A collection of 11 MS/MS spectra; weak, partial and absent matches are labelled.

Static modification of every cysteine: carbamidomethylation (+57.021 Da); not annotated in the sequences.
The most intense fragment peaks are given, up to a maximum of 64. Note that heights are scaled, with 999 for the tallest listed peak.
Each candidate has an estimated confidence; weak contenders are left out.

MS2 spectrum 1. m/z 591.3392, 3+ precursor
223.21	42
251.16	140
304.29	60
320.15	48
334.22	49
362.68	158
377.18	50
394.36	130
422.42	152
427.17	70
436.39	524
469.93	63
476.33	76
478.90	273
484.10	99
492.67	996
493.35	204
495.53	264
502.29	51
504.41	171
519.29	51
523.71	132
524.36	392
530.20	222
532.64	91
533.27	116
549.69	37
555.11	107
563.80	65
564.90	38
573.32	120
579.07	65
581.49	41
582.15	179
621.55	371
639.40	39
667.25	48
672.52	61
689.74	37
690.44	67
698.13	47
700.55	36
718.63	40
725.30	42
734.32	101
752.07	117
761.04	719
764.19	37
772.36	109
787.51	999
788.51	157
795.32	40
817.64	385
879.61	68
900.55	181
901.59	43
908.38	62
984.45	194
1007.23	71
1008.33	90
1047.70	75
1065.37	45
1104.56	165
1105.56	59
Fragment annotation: none made
Likeliest peptide: none found

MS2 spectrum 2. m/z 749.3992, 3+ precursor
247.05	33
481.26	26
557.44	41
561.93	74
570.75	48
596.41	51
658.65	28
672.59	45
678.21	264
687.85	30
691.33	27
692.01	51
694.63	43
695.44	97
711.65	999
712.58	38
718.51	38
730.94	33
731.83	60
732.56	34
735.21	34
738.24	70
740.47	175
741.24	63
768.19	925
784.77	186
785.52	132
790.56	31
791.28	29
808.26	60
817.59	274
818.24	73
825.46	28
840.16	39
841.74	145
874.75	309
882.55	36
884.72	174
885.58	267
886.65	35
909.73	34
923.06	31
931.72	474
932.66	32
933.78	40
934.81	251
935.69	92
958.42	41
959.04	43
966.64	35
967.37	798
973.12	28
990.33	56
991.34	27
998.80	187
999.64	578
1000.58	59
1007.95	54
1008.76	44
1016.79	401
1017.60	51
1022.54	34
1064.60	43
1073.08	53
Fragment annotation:
  711.65 y11++
  768.19 y12++ +I
  817.59 y13++ +V
  874.75 y14++ +N
  931.72 y15++ +N
  967.37 y16++ +A
  1016.79 y17++ +V
  678.21 y17+++
  1073.08 y18++ +L
  825.46 b8+
  481.26 b5-H2O+
  695.44 b7-NH3+
Likeliest peptide: TLVANNVIPANWRPNTFYR (98%)
Mods: none | Chemical formula: C103H156N30O27 | Monoisotopic mass: 2245.1756 Da | Cleavages seen: 8 of 18 | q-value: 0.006 | Source protein: Expansin-B4 (EXPB4, Q94LR4)

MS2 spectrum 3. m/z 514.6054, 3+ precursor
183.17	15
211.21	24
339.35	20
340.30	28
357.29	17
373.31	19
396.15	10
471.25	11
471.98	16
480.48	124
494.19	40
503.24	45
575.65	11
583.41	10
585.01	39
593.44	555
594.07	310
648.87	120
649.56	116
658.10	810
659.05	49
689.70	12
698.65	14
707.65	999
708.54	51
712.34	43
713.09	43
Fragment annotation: none made
Likeliest peptide: no peptide assigned

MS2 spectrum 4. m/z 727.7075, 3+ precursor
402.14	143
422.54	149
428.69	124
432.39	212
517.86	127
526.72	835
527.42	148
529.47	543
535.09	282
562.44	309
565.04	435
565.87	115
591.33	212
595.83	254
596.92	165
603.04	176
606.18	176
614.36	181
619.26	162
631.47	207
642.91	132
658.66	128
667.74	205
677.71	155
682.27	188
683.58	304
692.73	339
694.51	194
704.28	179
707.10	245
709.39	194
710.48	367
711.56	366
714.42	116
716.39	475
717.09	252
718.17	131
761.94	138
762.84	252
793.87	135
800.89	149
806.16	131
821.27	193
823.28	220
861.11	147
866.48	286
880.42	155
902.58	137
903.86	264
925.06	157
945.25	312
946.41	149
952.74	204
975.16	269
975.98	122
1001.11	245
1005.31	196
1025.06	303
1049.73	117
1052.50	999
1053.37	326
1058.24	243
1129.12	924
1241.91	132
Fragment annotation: none made
Likeliest peptide: no reliable match

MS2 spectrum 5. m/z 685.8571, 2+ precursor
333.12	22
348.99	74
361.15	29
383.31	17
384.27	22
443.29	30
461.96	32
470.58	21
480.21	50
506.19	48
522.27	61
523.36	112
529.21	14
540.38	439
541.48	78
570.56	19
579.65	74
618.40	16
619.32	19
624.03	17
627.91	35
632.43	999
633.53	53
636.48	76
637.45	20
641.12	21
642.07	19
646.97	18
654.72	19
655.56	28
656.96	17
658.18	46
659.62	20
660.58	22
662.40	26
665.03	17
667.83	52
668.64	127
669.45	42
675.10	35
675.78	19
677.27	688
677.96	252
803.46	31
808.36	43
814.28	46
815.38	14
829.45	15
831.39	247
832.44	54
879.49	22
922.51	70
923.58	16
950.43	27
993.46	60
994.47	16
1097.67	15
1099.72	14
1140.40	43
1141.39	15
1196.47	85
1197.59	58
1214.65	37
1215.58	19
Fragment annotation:
  443.29 y4+
  540.38 y5+ +P
  636.48 y11++
  361.15 b3+ +VNF
  675.10 b6+ +ANE
  831.39 b7+ +R
  1196.47 b11+
  522.27 y5-H2O+
  523.36 y5-NH3+
  808.36 y7-NH3+
  922.51 y8-NH3+
  993.46 y9-NH3+
  658.18 b6-NH3+
  814.28 b7-NH3+
  333.12 a3+
  803.46 a7+
  677.27 precursor-H2O++
  541.48 y5+ 13C
  815.38 b7-NH3+ 13C
  832.44 b7+ 13C
  923.58 y8-NH3+ 13C
  994.47 y9-NH3+ 13C
  1197.59 b11+ 13C
Likeliest peptide: VNFANERPPGNR (99%)
Mods: none | Chemical formula: C58H91N21O18 | Monoisotopic mass: 1369.6851 Da | Cleavages seen: 6 of 11 | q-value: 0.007 | Source protein: Os01g0916600 protein (Os01g0916600, A0A0P0VC83)

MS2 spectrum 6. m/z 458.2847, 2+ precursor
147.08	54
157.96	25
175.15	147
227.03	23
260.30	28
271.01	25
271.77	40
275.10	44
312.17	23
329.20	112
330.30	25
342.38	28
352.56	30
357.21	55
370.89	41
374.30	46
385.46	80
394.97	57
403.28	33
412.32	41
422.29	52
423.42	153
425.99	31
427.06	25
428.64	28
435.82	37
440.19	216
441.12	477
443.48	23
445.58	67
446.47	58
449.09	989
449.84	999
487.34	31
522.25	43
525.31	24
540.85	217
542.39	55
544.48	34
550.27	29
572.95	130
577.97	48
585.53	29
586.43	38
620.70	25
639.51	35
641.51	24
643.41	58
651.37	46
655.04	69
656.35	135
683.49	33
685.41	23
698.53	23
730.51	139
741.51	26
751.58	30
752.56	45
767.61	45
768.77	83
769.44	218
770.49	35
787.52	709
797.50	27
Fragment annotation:
  147.08 y1+ +K
  260.30 y2+ +I
  374.30 y3+ +N
  487.34 y4+ +I
  586.43 y5+ +V
  643.41 y6+ +G
  730.51 y7+ +S
  787.52 y8+ +G
  542.39 b6+
  656.35 b7+ +N
  769.44 b8+ +I
  312.17 b4-H2O+
  525.31 b6-NH3+
  449.09 precursor-H2O++
Likeliest peptide: KGSGVINIK (99%)
Mods: none | Chemical formula: C40H74N12O12 | Monoisotopic mass: 914.5549 Da | Cleavages seen: 8 of 8 | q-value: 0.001

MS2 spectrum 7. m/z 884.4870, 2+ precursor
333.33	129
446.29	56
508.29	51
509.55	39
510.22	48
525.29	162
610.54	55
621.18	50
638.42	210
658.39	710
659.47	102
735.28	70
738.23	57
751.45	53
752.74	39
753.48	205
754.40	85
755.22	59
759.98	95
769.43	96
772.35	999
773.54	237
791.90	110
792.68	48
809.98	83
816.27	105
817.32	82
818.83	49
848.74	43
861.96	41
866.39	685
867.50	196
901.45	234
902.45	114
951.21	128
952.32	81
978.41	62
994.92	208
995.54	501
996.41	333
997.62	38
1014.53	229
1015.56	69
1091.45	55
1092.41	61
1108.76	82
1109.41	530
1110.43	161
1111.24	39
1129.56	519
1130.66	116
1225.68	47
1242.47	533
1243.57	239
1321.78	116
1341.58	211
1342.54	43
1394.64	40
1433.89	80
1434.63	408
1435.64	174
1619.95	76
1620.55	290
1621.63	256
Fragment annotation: none made
Likeliest peptide: unknown

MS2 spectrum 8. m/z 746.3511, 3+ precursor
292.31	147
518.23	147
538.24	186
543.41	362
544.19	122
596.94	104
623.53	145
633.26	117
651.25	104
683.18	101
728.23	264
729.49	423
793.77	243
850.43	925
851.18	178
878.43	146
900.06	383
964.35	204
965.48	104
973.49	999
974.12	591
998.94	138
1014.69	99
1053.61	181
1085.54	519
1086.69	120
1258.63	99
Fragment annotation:
  1085.54 y10+
  543.41 y10++
  729.49 y14++
  793.77 y15++ +E
  850.43 y16++ +L
  900.06 y17++ +V
  973.49 y18++ +F
  292.31 b2+ +MC
  538.24 b4+ +FV
  651.25 b5+ +L
  633.26 b5-H2O+
  964.35 b8-H2O+
  1053.61 y19++ or b9+
  965.48 b8-H2O+ 13C
  1086.69 y10+ 13C
Likeliest peptide: MCFVLEDSAVPALNSHFGDK (90%)
Mods: only the fixed ones | Chemical formula: C98H149N25O31S2 | Monoisotopic mass: 2236.0293 Da | Cleavages seen: 6 of 19 | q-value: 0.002

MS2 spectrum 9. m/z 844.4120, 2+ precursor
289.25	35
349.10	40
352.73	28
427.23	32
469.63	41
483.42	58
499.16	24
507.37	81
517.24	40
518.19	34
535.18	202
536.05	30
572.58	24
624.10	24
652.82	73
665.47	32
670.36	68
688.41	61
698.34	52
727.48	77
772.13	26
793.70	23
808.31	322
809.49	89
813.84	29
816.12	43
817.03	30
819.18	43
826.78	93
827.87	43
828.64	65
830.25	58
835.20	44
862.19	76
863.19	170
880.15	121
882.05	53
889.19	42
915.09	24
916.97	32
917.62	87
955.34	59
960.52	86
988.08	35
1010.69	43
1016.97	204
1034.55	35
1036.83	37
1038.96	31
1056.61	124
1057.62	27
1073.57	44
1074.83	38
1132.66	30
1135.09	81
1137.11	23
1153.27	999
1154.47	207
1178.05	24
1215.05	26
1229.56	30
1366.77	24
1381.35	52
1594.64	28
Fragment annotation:
  808.31 y6+
  955.34 y7+ +F
  1056.61 y8+ +T
  1153.27 y9+ +P
  670.36 y10++ +W
  727.48 y11++ +N
  349.10 b3+ +FSN
  535.18 b4+ +W
  880.15 b7+ +PTF
  1381.35 b11+
  517.24 b4-H2O+
  862.19 b7-H2O+
  863.19 b7-NH3+
  960.52 b8-NH3+
  507.37 a4+
  536.05 b4+ 13C
  809.49 y6+ 13C
  1057.62 y8+ 13C
  1154.47 y9+ 13C
Likeliest peptide: FSNWPTFPQLYCK (95%)
Mods: only the fixed ones | Chemical formula: C81H110N18O20S | Monoisotopic mass: 1686.7864 Da | Cleavages seen: 7 of 12 | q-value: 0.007

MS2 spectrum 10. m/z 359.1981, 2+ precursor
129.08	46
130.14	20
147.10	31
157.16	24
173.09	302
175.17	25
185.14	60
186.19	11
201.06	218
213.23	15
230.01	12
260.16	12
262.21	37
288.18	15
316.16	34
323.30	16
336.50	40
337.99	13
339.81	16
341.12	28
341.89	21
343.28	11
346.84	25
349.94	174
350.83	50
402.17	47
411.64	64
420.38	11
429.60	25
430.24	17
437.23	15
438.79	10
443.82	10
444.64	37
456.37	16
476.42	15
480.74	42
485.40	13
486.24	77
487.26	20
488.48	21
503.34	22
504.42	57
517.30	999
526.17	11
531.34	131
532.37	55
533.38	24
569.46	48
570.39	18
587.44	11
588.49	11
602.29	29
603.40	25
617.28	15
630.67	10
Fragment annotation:
  175.17 y1+ +R
  517.30 y5+
  201.06 b2+ +EA
  157.16 y1-H2O+
  173.09 a2+
  349.94 precursor-H2O++
Likeliest peptide: EASAALR (45%)

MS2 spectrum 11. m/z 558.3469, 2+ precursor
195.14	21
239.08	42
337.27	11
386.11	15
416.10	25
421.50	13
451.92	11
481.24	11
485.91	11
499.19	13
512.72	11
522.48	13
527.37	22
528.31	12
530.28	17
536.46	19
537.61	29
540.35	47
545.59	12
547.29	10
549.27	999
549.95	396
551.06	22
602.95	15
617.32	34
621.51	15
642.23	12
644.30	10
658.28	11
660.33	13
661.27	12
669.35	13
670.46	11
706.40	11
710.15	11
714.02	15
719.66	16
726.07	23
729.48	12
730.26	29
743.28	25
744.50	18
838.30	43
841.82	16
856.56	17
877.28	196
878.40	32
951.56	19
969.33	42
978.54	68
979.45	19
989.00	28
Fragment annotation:
  617.32 y5+
  730.26 y6+ +L
  877.28 y7+ +F
  978.54 y8+ +T
  239.08 b2+ +HT
  743.28 b6+
  969.33 b8+ +LI
  838.30 b7-H2O+
  549.27 precursor-H2O++
  878.40 y7+ 13C
  979.45 y8+ 13C
Likeliest peptide: HTFLPFLIK (90%)
Mods: none | Chemical formula: C57H86N12O11 | Monoisotopic mass: 1114.6539 Da | Cleavages seen: 6 of 8 | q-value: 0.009 | Source protein: Dihydrolipoamide acetyltransferase component of pyruvate dehydrogenase complex (Os01g0314100, Q0JN94)

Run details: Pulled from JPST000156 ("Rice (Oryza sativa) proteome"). This one is from Oryza sativa. Protease: trypsin. MS/MS acquired on LTQ Orbitrap. Fragment tolerance: 0.5 m/z.